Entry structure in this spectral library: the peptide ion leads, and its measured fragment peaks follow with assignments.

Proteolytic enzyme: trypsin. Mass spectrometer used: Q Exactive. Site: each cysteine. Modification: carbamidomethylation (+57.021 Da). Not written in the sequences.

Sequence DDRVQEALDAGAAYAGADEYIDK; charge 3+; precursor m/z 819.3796
175.120 ... 3
185.166 ... 3
187.072 ... 5 [internal-DA]
200.104 ... 6 [internal-AGA]
207.113 ... 11
229.120 ... 5 [internal-LD]
235.108 ... 8 [b4-17(2+)]
244.093 ... 9 [internal-DAG]
245.079 ... 6 [internal-DE]
262.140 ... 13 [y2]
300.157 ... 5 [internal-ALD]
315.132 ... 6 [internal-DAGA]
316.115 ... 2 [internal-ADE]
329.147 ... 2 [internal-QEA]
373.137 ... 5 [internal-GADE]
375.224 ... 15 [y3]
387.164 ... 4 [b3]
390.449 ... 3
390.479 ... 2
408.140 ... 8 [internal-DEY]
426.164 ... 3
444.176 ... 4
486.233 ... 4 [b4]
508.207 ... 4
518.189 ... 2
536.203 ... 8
538.289 ... 18 [y4]
550.256 ... 3
564.752 ... 3
607.237 ... 7
614.291 ... 15 [b5]
621.293 ... 12 [b12(2+)]
628.306 ... 2
647.808 ... 3 [b13-18(2+)]
667.333 ... 13 [y5]
743.334 ... 25 [b6]
781.397 ... 2
782.360 ... 15 [y6]
814.370 ... 62 [b7]
853.394 ... 12 [y7]
899.460 ... 6 [a8]
910.418 ... 100 [y8]
927.451 ... 42 [b8]
981.454 ... 68 [y9]
1013.549 ... 12
1014.529 ... 7
1024.472 ... 6 [b9-18]
1042.481 ... 93 [b9]
1057.464 ... 12
1113.513 ... 32 [b10]
1122.539 ... 3
1144.518 ... 45 [y10]
1152.528 ... 13 [b11-18]
1170.543 ... 79 [b11]
1170.677 ... 9
1213.582 ... 16 [a12]
1215.559 ... 21 [y11]
1223.564 ... 4 [b12-18]
1241.575 ... 29 [b12]
1284.617 ... 28 [a13]
1312.615 ... 76 [b13]
1561.790 ... 6
2274.984 ... 3
3122.054 ... 9
Conf.: near certain, 99%

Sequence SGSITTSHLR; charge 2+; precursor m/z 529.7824
102.054 ... 2
110.071 ... 8 [imm. H]
112.087 ... 1 [imm. R-17]
117.066 ... 8 [a2]
129.102 ... 3
136.075 ... 1
145.060 ... 17 [b2]
155.117 ... 6
158.091 ... 1 [y1-17]
173.128 ... 19 [internal-SI-28]
175.118 ... 17 [y1]
186.087 ... 2
187.070 ... 3
187.144 ... 2
200.197 ... 1
201.122 ... 2 [internal-SI]
204.097 ... 3 [a3]
205.632 ... 1
214.082 ... 15 [b3-18]
225.097 ... 3 [internal-SH]
232.091 ... 22 [b3]
255.150 ... 1
271.174 ... 1 [y2-17]
288.202 ... 3 [y2]
299.171 ... 8
307.173 ... 3 [y5(2+)]
317.180 ... 2
341.834 ... 1
357.696 ... 6 [y6(2+)]
425.258 ... 2 [y3]
427.195 ... 2
442.935 ... 5
448.746 ... 2 [y8-18(2+)]
495.264 ... 2 [y4-17]
512.292 ... 21 [y4]
544.292 ... 2
582.606 ... 2
596.316 ... 3 [y5-17]
613.339 ... 34 [y5]
670.356 ... 3
696.365 ... 4
714.386 ... 100 [y6]
827.469 ... 16 [y7]
914.491 ... 4
915.515 ... 2
Conf.: near certain, 99%